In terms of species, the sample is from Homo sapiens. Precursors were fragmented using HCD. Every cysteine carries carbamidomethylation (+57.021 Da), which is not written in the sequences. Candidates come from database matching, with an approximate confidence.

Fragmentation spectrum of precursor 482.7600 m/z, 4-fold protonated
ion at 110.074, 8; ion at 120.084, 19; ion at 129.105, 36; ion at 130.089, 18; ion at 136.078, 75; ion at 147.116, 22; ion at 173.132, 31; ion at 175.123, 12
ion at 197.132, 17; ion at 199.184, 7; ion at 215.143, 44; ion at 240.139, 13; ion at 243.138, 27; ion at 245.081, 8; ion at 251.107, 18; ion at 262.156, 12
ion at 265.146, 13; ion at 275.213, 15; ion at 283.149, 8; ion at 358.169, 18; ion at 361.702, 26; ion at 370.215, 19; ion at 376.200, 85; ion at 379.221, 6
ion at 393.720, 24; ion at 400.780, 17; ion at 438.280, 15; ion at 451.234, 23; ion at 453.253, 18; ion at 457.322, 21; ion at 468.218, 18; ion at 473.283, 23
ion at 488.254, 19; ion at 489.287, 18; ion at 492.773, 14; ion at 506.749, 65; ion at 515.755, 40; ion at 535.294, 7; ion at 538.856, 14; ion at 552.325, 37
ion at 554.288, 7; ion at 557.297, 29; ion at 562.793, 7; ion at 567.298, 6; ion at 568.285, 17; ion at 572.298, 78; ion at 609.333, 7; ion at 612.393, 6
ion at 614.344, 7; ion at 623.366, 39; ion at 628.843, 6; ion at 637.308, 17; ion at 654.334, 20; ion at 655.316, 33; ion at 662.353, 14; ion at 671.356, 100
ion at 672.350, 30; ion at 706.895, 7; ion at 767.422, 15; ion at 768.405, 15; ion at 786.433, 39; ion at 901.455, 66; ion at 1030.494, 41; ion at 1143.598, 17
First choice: KKNVDSILEDYANYKK
Chance of being right: 0.99
Calculated mass: 1927.0051 Da
Precursor error: +3.0 ppm
Cleavages seen: 11 of 15
Protein match: Mortality factor 4-like protein 1 (MORF4L1, Q9UBU8)
Fragment assignments:
129.105  b2++
130.089  y1-NH3
136.078  Imm-Y
147.116  y1
275.213  y2
358.169  internal LED
393.720  y6++
438.280  y3
451.234  y7++
506.749  y8-H2O++
515.755  y8++
535.294  y4-NH3
552.325  y4
572.298  y9++
623.366  y5
628.843  y10++
786.433  y6
901.455  y7
1030.494  y8
1143.598  y9